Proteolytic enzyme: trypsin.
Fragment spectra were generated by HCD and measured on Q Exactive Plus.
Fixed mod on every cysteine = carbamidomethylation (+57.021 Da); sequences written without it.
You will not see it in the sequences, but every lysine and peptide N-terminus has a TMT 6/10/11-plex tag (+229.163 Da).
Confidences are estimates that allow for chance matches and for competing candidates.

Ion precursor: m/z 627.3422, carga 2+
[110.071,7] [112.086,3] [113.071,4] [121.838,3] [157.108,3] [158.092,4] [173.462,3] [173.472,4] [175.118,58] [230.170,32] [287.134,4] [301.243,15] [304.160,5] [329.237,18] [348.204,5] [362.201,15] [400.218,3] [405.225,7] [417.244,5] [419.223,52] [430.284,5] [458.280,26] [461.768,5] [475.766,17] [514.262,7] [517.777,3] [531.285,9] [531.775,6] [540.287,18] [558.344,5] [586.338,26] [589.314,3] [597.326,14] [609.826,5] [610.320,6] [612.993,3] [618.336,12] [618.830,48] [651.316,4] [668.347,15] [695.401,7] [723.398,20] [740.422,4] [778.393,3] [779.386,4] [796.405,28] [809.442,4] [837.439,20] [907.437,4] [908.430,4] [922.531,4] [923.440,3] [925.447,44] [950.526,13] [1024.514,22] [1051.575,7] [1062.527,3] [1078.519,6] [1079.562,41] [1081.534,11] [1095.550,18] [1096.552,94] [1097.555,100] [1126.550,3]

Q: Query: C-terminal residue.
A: Arginine, i.e. R.

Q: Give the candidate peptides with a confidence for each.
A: {"VEQHNLER": "99%"}

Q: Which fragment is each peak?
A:
- y1, 175.118
- y2, 304.160
- y3, 417.244
- y4, 531.285
- y5, 668.347
- y6, 796.405
- y7, 925.447
- b1, 329.237
- b2, 458.280
- b3, 586.338
- b4, 723.398
- b4(2+), 362.201
- b5, 837.439
- b5(2+), 419.223
- b6, 950.526
- b6(2+), 475.766
- b7, 1079.562
- b7(2+), 540.287
- y1-H2O, 157.108
- y1-NH3, 158.092
- y2-NH3, 287.134
- y3-NH3, 400.218
- y4-NH3, 514.262
- y5-NH3, 651.316
- y6-H2O, 778.393
- y7-H2O, 907.437
- b7-NH3(2+), 531.775
- a1, 301.243
- a2, 430.284
- a3, 558.344
- a4, 695.401
- a5, 809.442
- a6, 922.531
- a7, 1051.575
- parent-H2O(2+), 618.336
- parent-NH3(2+), 618.830
- immonium H, 110.071
- immonium R-NH3, 112.086
- cleaved tag, 230.170